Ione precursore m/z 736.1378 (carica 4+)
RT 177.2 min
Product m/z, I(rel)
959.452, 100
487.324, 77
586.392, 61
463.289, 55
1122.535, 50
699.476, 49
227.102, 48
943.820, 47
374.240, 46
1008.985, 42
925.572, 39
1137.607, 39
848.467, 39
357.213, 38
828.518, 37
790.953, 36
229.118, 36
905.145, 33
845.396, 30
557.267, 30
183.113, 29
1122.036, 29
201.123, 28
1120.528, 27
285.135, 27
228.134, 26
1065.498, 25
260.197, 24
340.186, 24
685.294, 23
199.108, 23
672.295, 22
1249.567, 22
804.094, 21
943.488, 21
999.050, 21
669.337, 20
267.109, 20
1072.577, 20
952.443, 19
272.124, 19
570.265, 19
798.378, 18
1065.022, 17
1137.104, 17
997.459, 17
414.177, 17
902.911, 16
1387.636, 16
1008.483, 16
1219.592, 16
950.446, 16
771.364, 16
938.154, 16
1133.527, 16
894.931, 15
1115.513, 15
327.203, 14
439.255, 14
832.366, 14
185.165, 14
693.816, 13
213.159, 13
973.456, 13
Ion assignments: 260.197 [y2 +LK], 374.240 [y3 +N], 487.324 [y4 +L], 586.392 [y5 +V], 699.476 [y6 +I], 828.518 [y7 +E], 925.572 [y8 +P], 463.289 [y8 2+], 790.953 [y14 2+], 848.467 [y15 2+ +D], 999.050 [y18 2+ +STI], 1072.577 [y19 2+ +F], 1137.104 [y20 2+ +E], 804.094 [y21 3+ +H], 905.145 [y24 3+ +GVF], 943.488 [y25 3+ +D], 229.118 [b2 +ID], 669.337 [b6], 798.378 [b7 +E], 1133.527 [b10 +FST], 959.452 [b17 2+], 1008.985 [b18 2+ +V], 1122.036 [b20 2+ +PE], 357.213 [y3-NH3], 1115.513 [b10-H2O], 950.446 [b17-H2O 2+], 1219.592 [b22-NH3 2+], 201.123 [a2], 185.165 [int IV-CO], 199.108 [int PE-CO], 213.159 [int IV], 227.102 [int PE], 228.134 [int LN], 267.109 [int HE], 272.124 [int DGV], 285.135 [int FH], 327.203 [int VLN], 340.186 [int PEI], 414.177 [int FHE], 439.255 [int VPEI], 943.820 [y25 3+ isotope], 1122.535 [b20 2+ isotope], 1137.607 [y20 2+ isotope]
Assignment: IDGVFHEFSTIDGVREDVPEIVLNLK
Match confidence: near certain, 99%
Monoisotopic mass: 2940.5233 Da
Precursor error: -0.4 ppm
Explained intensity: 77%
Protein: DNA-directed RNA polymerase subunit alpha (rpoA, Q8KAJ8)
Protein positions: 60-85
Taxon: Chlorobaculum tepidum
Precursor neutral mass: 2940.522 Da
Stretches of unproven order: G3-F5, S9-T10, G13-D17, L25-K26

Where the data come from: The sample is from Chlorobaculum tepidum TLS. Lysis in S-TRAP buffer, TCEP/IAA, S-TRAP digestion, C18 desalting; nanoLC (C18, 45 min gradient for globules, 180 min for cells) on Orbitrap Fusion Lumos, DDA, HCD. The sample: material: whole cell lysate; time: 40 hours post incubation. The proteins were cleaved with trypsin. Frag. method: HCD.